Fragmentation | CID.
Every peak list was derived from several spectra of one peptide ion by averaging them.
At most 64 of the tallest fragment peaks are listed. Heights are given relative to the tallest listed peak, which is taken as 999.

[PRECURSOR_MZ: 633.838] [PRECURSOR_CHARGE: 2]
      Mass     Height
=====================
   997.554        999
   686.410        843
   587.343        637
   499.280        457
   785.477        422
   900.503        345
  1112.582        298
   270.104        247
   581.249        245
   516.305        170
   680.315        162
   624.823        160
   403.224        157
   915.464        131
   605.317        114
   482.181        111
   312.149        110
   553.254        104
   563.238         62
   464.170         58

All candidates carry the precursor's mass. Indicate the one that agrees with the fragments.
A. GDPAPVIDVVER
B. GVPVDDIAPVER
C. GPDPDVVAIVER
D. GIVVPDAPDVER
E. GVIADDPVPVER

C - GPDPDVVAIVER. Matches (b and y ions) = 5 for A, 2 for B, 14 for C, 2 for D and 2 for E.

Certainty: 0.99
Fragment ions:
403.224 → y3
516.305 → y4
587.343 → y5
686.410 → y6
785.477 → y7
900.503 → y8
997.554 → y9
499.280 → y9^2+
1112.582 → y10
605.317 → y11^2+
270.104 → b3
482.181 → b5
581.249 → b6
680.315 → b7
464.170 → b5-H2O
563.238 → b6-H2O
553.254 → a6
624.823 → prec-H2O^2+
312.149 → internal PDV